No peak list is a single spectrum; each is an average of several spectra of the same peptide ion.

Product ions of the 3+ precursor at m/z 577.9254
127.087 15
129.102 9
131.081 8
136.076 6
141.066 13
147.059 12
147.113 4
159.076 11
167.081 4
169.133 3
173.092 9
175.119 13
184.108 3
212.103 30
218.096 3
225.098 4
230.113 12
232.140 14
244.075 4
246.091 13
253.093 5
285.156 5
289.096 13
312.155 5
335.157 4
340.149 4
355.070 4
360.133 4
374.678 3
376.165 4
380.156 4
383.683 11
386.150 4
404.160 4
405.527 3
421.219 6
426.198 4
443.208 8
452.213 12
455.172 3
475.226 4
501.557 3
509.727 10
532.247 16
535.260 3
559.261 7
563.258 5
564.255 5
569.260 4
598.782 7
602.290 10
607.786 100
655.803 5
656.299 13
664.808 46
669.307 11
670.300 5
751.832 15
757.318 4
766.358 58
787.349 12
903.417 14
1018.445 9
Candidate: GTAM[Carbamyl]NPVDHPHGGGEGR [99%]
PTMs: carbamylation on M4
Calculated monoisotopic mass: 1730.7543 Da
Backbone bonds with an ion: 13 of 16
Organism: Escherichia coli
Fragment matches:
- 131.081: a2
- 141.066: b2-H2O
- 159.076: b2
- 173.092: internal TA
- 175.119: y1
- 212.103: b3-H2O
- 218.096: internal AM[Carbamyl]-CO
- 225.098: internal DH-CO
- 230.113: b3
- 232.140: y2
- 246.091: internal AM[Carbamyl]
- 253.093: internal DH
- 289.096: internal M[Carbamyl]N
- 312.155: internal PVD
- 335.157: y7++
- 360.133: internal AM[Carbamyl]N
- 374.678: y8-H2O++
- 376.165: a4
- 383.683: y8++
- 386.150: b4-H2O
- 404.160: b4
- 426.198: internal NPVD
- 443.208: y9-H2O++
- 452.213: y9++
- 475.226: y5
- 501.557: y14+++
- 509.727: y10++
- 532.247: y6
- 559.261: y11++
- 598.782: y12-H2O++
- 607.786: y12++
- 655.803: y13-H2O++
- 656.299: y13-NH3++
- 664.808: y13++
- 669.307: y7
- 670.300: y7 iso1
- 751.832: y14++
- 766.358: y8
- 787.349: y15++
- 903.417: y9
- 1018.445: y10

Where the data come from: The sample analysed here came from Escherichia coli. Spectra were acquired by HCD fragmentation.